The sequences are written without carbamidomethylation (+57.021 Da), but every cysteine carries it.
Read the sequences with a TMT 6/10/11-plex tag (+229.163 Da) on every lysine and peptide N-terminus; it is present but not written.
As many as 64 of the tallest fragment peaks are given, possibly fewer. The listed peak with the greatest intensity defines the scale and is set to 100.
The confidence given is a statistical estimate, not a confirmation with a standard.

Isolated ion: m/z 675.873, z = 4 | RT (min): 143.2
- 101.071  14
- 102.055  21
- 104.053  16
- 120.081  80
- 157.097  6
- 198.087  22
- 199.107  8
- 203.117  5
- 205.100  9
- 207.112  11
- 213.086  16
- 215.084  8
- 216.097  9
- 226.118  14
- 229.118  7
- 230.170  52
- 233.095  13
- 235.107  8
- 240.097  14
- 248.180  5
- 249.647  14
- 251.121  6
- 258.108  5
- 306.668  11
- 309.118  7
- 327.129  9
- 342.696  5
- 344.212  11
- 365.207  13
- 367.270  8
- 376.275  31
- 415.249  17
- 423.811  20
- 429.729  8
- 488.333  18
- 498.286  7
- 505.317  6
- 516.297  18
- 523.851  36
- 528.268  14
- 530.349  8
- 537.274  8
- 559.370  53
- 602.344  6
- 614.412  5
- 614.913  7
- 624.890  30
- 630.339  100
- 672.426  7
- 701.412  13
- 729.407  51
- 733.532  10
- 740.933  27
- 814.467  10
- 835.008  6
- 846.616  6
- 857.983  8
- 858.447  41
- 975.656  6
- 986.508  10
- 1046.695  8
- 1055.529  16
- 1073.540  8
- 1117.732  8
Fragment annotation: 376.28 y1 +K; 733.53 y2 +K; 367.27 y2++; 846.62 y3 +I; 423.81 y3++; 975.66 y4 +E; 488.33 y4++; 1046.70 y5 +A; 523.85 y5++; 1117.73 y6 +A; 559.37 y6++; 624.89 y7++ +M; 740.93 y9++ +MT; 814.47 y10++ +F; 857.98 y11++ +S; 344.21 b1 +N; 415.25 b2 +A; 516.30 b3 +T; 630.34 b4 +N; 729.41 b5 +V; 858.45 b6 +E; 986.51 b7 +Q; 1073.54 b8 +S; 498.29 b3-H2O; 1055.53 b8-H2O; 602.34 a4; 701.41 a5; 198.09 internal-TN-H2O; 205.10 internal-MT-CO; 207.11 internal-SF-CO; 215.08 internal-MT-H2O; 216.10 internal-TN; 229.12 internal-VE; 233.10 internal-MT; 235.11 internal-SF; 240.10 internal-EQ-H2O; 258.11 internal-EQ; 101.07 imm. Q; 102.06 imm. E; 104.05 imm. M; 120.08 imm. F; 230.17 intact tag
Sequence: NATNVEQSFMTMAAEIKK 0.99
Elemental formula: C109[13C]12H201N26[15N]3O35S2 | Monoisotopic mass: 2699.4595 Da | Matched intensity: 82% | Backbone bonds with an ion: 16 of 17 | Protein: Ras-related protein Rab-1A (Rab1a, P62821) | Protein positions: 157-174 | Taxon: Mus musculus | Measured neutral mass: 2699.463 Da

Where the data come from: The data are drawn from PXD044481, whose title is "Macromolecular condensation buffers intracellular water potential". This one is from Mus musculus. Sample conditions: material: primary lung fibroblasts; tmt channels: control, hypoosmotic, hyperosmotic, low temperature, high temperature (duplicates) mixed in one run. Protein digestion was performed with trypsin. Recorded with HCD fragmentation (instrument: Q Exactive).